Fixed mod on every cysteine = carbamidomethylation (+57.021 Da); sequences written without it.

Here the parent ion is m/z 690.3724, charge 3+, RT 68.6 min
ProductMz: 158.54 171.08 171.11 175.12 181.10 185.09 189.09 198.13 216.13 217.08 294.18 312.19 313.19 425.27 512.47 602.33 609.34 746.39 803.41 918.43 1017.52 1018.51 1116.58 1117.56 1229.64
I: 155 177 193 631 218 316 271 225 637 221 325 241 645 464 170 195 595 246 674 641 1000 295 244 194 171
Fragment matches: 175.12 [y1+]; 609.34 [y5+]; 746.39 [y6+]; 803.41 [y7+]; 918.43 [y8+]; 1017.52 [y9+]; 1116.58 [y10+]; 1229.64 [y11+]; 217.08 [b2+]; 189.09 [a2+]; 185.09 [internal PS]; 198.13 [internal SK-H2O]; 216.13 [internal SK]; 294.18 [internal PTL-H2O]; 312.19 [internal PTL]; 313.19 [internal PSK]; 425.27 [internal PTLL]
Peptide: TDPSKPTLLVVDGHSLAYR
P(correct): 99%
Modified residues: none
Elemental formula: C92H149N25O29
Monoisotopic mass: 2068.0953 Da
Error: +0.0 ppm
Matched intensity: 83%
Bonds covered: 9 of 18
Measured neutral mass: 2068.095 Da

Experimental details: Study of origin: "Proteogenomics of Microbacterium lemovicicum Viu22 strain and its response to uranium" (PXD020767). Sampled organism(s): Microbacterium sp. LEw-1055. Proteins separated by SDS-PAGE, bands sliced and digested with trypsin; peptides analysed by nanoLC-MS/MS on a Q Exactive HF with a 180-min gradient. Digestion was done with trypsin. Instrument of acquisition: Q Exactive HF.